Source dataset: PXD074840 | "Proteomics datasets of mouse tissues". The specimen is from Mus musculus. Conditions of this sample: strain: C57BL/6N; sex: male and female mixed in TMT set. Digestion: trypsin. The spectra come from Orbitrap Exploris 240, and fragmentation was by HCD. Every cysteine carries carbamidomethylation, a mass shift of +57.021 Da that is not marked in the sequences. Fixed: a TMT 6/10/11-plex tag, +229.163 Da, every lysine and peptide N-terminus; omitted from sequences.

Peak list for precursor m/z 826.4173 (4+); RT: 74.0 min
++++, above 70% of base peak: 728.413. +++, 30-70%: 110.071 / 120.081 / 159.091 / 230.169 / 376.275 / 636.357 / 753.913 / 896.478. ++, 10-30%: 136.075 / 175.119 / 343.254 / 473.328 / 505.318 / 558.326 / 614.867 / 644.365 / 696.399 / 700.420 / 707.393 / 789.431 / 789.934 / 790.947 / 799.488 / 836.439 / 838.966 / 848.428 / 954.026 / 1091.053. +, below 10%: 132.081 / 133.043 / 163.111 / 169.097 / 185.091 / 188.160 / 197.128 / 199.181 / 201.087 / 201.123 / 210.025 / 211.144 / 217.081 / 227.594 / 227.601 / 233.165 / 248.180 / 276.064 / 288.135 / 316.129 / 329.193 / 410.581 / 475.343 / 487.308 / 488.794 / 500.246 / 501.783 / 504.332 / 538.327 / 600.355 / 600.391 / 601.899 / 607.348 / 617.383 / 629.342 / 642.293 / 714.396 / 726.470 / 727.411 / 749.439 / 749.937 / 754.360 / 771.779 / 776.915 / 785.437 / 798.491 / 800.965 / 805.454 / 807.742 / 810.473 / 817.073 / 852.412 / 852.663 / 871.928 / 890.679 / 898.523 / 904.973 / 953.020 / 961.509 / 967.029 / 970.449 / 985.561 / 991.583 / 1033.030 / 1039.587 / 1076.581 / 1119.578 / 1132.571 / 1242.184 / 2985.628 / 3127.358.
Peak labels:
  376.275 y1
  505.318 y2
  636.357 y3
  707.393 y4
  836.439 y5
  501.783 b5^2
  558.326 b6^2
  614.867 b7^2
  696.399 b8^2
  753.913 b9^2
  789.431 b10^2
  838.966 b11^2
  896.478 b12^2
  953.020 b13^2
  1033.030 b14^2
  487.308 y2-H2O
  133.043 immonium C(cam)
  136.075 immonium Y
  159.091 immonium W
  230.169 tag ion
  789.934 b10^2 isotope
Candidate peptides:
- DENGKLIYDAVDICDTWEAMEK 0.99
Modified residues: only the fixed ones
Theoretical neutral mass: 3301.6455 Da
Mass error: -1.6 ppm
Bond coverage: 15 of 21
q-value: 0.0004